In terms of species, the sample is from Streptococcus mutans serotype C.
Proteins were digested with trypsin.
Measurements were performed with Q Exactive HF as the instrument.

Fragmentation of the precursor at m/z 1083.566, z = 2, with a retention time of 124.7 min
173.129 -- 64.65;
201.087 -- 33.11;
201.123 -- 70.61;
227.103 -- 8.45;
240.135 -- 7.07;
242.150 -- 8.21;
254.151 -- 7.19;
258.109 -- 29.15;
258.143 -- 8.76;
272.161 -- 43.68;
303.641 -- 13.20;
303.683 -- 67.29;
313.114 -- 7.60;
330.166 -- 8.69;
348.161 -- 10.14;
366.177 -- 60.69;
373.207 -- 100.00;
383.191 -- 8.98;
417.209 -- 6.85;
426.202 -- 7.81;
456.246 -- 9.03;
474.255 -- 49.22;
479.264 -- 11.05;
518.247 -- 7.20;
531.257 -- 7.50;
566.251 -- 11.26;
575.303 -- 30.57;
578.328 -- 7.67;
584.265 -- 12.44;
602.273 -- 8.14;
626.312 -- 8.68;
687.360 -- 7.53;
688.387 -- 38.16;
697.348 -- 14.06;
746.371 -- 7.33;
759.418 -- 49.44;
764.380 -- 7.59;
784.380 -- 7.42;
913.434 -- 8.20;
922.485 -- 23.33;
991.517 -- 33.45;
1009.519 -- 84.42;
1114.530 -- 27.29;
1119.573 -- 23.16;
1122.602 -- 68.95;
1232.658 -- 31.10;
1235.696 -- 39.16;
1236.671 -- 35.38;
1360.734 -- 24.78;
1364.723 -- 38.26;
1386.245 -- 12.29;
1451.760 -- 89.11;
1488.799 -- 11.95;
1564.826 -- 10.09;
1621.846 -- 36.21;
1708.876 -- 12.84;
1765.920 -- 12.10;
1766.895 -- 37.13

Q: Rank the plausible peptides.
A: SLAEGSGLSEIISYALTTPEK
Probability correct: 0.99

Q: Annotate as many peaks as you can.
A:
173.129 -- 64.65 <a2>;
201.087 -- 33.11 <int AE>;
201.123 -- 70.61 <b2>;
227.103 -- 8.45 <int PE>;
240.135 -- 7.07 <n/a>;
242.150 -- 8.21 <n/a>;
254.151 -- 7.19 <b3-H2O>;
258.109 -- 29.15 <int AEG>;
258.143 -- 8.76 <y2-H2O>;
272.161 -- 43.68 <b3>;
303.641 -- 13.20 <n/a>;
303.683 -- 67.29 <n/a>;
313.114 -- 7.60 <n/a>;
330.166 -- 8.69 <int LSE>;
348.161 -- 10.14 <n/a>;
366.177 -- 60.69 <n/a>;
373.207 -- 100.00 <y3>;
383.191 -- 8.98 <b4-H2O>;
417.209 -- 6.85 <n/a>;
426.202 -- 7.81 <n/a>;
456.246 -- 9.03 <y4-H2O>;
474.255 -- 49.22 <y4>;
479.264 -- 11.05 <n/a>;
518.247 -- 7.20 <n/a>;
531.257 -- 7.50 <n/a>;
566.251 -- 11.26 <n/a>;
575.303 -- 30.57 <y5>;
578.328 -- 7.67 <n/a>;
584.265 -- 12.44 <b7-H2O>;
602.273 -- 8.14 <b7>;
626.312 -- 8.68 <n/a>;
687.360 -- 7.53 <n/a>;
688.387 -- 38.16 <y6>;
697.348 -- 14.06 <b8-H2O>;
746.371 -- 7.33 <n/a>;
759.418 -- 49.44 <y7>;
764.380 -- 7.59 <n/a>;
784.380 -- 7.42 <b9-H2O>;
913.434 -- 8.20 <b10-H2O>;
922.485 -- 23.33 <y8>;
991.517 -- 33.45 <y9-H2O>;
1009.519 -- 84.42 <y9>;
1114.530 -- 27.29 <n/a>;
1119.573 -- 23.16 <n/a>;
1122.602 -- 68.95 <y10>;
1232.658 -- 31.10 <n/a>;
1235.696 -- 39.16 <y11>;
1236.671 -- 35.38 <n/a>;
1360.734 -- 24.78 <n/a>;
1364.723 -- 38.26 <y12>;
1386.245 -- 12.29 <n/a>;
1451.760 -- 89.11 <y13>;
1488.799 -- 11.95 <n/a>;
1564.826 -- 10.09 <y14>;
1621.846 -- 36.21 <n/a>;
1708.876 -- 12.84 <n/a>;
1765.920 -- 12.10 <y17>;
1766.895 -- 37.13 <n/a>

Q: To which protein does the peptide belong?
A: Phenylalanine--tRNA ligase beta subunit (pheT, A0AAX1K3I1), residues 505 to 525.

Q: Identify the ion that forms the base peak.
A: That's y3 at m/z 373.207, in other words the last 3 residues (PEK), charge 1+.